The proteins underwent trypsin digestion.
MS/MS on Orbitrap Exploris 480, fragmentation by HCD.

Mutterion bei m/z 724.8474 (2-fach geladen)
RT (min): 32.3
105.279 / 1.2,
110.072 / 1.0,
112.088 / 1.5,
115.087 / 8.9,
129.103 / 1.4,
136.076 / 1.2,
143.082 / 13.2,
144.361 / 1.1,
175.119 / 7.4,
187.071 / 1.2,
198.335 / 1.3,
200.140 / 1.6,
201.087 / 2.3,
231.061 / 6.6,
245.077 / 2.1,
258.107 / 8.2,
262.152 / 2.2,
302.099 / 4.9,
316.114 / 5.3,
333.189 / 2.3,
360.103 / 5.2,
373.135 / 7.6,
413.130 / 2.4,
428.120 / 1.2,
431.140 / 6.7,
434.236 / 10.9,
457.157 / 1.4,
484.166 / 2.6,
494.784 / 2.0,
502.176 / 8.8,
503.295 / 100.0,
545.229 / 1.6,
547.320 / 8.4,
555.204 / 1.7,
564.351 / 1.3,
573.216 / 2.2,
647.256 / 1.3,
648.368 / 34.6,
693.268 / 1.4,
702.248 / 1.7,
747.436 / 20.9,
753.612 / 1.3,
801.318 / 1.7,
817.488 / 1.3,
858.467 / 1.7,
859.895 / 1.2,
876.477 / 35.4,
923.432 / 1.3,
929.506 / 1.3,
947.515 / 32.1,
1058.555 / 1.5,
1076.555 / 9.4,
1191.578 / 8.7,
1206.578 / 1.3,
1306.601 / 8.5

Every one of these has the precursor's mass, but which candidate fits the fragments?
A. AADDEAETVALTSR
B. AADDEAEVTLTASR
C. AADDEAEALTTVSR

Candidate B. Tally of matched b and y ions: 15 for A, 19 for B and 14 for C.

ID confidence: secure, 99%
Explained peaks:
m/z 175.119: y1
m/z 262.152: y2
m/z 333.189: y3
m/z 434.236: y4
m/z 547.320: y5
m/z 648.368: y6
m/z 747.436: y7
m/z 876.477: y8
m/z 947.515: y9
m/z 1076.555: y10
m/z 1191.578: y11
m/z 1306.601: y12
m/z 143.082: b2
m/z 258.107: b3
m/z 373.135: b4
m/z 502.176: b5
m/z 573.216: b6
m/z 702.248: b7
m/z 801.318: b8
m/z 858.467: y8-H2O
m/z 929.506: y9-H2O
m/z 1058.555: y10-H2O
m/z 484.166: b5-H2O
m/z 555.204: b6-H2O
m/z 115.087: a2
m/z 187.071: internal AD
m/z 201.087: internal EA
m/z 231.061: internal DD
m/z 245.077: internal DE
m/z 302.099: internal ADD
m/z 316.114: internal DEA
m/z 360.103: internal DDE
m/z 431.140: internal ADDE
m/z 112.088: imm(R-NH3)